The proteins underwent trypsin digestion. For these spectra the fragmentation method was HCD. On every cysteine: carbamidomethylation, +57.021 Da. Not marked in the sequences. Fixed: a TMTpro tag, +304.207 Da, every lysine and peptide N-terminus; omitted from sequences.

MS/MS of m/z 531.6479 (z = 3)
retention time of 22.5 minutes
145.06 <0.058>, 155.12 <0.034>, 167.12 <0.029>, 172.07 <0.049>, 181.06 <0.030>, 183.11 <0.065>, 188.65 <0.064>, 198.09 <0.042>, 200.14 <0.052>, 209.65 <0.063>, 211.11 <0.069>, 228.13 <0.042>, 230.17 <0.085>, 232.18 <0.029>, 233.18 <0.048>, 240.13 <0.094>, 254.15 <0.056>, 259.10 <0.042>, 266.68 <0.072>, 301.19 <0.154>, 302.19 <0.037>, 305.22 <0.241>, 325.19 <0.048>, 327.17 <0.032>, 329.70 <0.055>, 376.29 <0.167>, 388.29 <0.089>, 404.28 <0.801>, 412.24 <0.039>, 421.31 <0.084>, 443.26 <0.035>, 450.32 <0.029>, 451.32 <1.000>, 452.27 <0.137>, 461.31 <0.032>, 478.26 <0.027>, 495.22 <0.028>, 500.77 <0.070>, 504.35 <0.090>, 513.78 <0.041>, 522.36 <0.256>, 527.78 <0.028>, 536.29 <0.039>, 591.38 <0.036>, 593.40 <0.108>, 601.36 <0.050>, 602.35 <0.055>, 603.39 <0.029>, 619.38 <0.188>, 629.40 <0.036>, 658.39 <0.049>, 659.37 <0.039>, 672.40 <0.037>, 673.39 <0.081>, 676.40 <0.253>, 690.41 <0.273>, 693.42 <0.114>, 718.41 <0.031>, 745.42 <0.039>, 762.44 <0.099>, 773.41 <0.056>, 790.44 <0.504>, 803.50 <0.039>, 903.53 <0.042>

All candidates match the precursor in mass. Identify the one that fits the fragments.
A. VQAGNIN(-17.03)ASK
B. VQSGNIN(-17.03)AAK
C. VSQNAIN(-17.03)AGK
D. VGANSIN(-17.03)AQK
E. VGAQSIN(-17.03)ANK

VQSGNIN(-17.03)AAK, listed as B. Tally of matched b and y ions: 3 for A, 10 for B, 4 for C, 3 for D and 3 for E.

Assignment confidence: fairly confident
Fragment assignments:
  145.06 internal-SG
  172.07 internal-GN
  183.11 internal-IN(-17.03)-CO
  200.14 internal-NI-CO
  211.11 internal-IN(-17.03)
  228.13 internal-NI
  259.10 internal-SGN
  305.22 tag ion
  376.29 a1
  404.28 b1
  451.32 y1
  504.35 a2
  522.36 y2
  591.38 a3
  593.40 y3
  601.36 b3-H2O
  602.35 b3-NH3
  619.38 b3
  658.39 b4-H2O
  659.37 b4-NH3
  672.40 y4-H2O
  673.39 y4-NH3
  676.40 b4
  690.41 y4
  762.44 a5
  773.41 b5-NH3
  790.44 b5
  803.50 y5
  903.53 b6